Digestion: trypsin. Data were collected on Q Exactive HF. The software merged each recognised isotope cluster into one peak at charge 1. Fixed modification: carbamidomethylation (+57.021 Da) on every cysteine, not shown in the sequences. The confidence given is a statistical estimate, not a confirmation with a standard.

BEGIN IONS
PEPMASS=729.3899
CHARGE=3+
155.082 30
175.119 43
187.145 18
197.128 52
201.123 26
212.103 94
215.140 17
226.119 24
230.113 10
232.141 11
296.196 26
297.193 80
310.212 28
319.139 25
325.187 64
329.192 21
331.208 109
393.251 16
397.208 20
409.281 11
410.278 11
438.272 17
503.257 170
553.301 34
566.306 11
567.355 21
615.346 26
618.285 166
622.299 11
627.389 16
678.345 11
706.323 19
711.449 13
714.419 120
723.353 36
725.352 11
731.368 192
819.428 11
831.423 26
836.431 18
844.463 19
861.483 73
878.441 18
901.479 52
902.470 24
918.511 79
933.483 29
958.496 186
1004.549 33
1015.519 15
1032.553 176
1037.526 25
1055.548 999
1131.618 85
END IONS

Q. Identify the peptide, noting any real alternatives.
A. VPVITGFFGNVPGGLLDGDVGR
Reliability: 0.99

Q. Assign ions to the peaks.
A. 175.119 (y1+) | 232.141 (y2+) | 331.208 (y3+) | 503.257 (y5+) | 618.285 (y6+) | 731.368 (y7+) | 901.479 (y9+) | 958.496 (y10+) | 1055.548 (y11+) | 197.128 (b2+) | 296.196 (b3+) | 409.281 (b4+) | 567.355 (b6+) | 714.419 (b7+) | 861.483 (b8+) | 918.511 (b9+) | 1032.553 (b10+) | 1131.618 (b11+) | 1015.519 (b10-NH3+) | 155.082 (PG internal) | 187.145 (IT-CO internal) | 212.103 (PGG internal) | 215.140 (IT internal) | 310.212 (PVI internal) | 319.139 (FGN internal) | 325.187 (PGGL internal) | 438.272 (PGGLL internal) | 553.301 (PGGLLD internal)

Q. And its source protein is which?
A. Aspartokinase (SMACR_04468, A0A8S8ZZG5), residues 218 to 239.